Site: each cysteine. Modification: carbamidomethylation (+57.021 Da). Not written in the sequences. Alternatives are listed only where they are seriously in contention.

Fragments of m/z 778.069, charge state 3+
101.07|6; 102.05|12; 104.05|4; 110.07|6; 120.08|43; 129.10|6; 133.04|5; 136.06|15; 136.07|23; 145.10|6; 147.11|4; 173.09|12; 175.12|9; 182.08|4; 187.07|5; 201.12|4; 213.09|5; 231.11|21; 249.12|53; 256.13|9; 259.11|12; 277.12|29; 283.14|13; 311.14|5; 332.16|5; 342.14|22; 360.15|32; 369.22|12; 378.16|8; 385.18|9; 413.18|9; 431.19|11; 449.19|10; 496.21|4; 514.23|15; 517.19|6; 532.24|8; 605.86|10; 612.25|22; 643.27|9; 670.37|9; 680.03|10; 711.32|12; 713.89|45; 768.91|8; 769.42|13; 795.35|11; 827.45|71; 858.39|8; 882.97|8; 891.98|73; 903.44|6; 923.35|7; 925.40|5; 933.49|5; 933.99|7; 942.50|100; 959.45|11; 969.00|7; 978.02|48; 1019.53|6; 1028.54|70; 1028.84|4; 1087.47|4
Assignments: 175.12 y1; 369.22 y3; 605.86 y10++; 670.37 y11++; 713.89 y12++; 827.45 y14++; 891.98 y15++; 942.50 y16++; 978.02 y17++; 1028.54 y18++; 277.12 b2; 378.16 b3; 768.91 y13-H2O++; 882.97 y15-H2O++; 933.49 y16-H2O++; 933.99 y16-NH3++; 969.00 y17-H2O++; 1019.53 y18-H2O++; 259.11 b2-H2O; 360.15 b3-H2O; 431.19 b4-H2O; 532.24 b5-H2O; 102.05 a1; 249.12 a2; 145.10 internal TA-CO; 173.09 internal TA; 101.07 imm. Q; 120.08 imm. F; 769.42 y13-H2O++ M+1
Peptide: EFTATEVQSETALLTWRPPR
How sure: secure
Runners-up: none close
Mods: none | Formula: C104H162N28O33 | Theoretical neutral mass: 2331.1859 Da | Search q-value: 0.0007 | Order not fixed by the main ion series: E1-F2, V7-Q8, T11-R17

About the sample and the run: Protein digestion was performed with trypsin. Instrument used: Q Exactive.